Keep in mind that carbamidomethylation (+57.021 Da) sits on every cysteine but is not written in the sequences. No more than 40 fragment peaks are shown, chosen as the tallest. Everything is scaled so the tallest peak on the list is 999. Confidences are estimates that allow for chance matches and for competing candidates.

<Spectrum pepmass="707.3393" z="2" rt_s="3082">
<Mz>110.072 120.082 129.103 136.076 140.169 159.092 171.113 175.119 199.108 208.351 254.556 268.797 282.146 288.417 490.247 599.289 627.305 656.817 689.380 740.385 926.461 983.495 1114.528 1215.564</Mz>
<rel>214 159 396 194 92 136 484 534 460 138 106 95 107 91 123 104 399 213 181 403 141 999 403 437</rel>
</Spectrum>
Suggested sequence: TPTMGWLHWER, almost certain
Precursor mass error: -1.3 ppm
Explained intensity: 78%
Backbone bonds with an ion: 9 of 10
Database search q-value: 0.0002
Species: Homo sapiens
Neutral mass: 1412.664 Da
Order not fixed by the main ion series: W9-E10
Peak annotations:
175.119,y1
490.247,y3
627.305,y4
740.385,y5
926.461,y6
983.495,y7
1114.528,y8
1215.564,y9
656.817,y10++
199.108,b2
599.289,y9-H2O++
282.146,b3-H2O
171.113,a2
110.072,immonium H
159.092,immonium W

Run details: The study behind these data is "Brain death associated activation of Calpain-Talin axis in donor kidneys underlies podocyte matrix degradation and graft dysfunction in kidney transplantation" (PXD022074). Sample from Homo sapiens. Experimental condition: run type: fraction series; material: kidney cortex biopsy, pooled; fraction: gel slice 14. Proteolytic enzyme: trypsin. Data were collected on Q Exactive HF.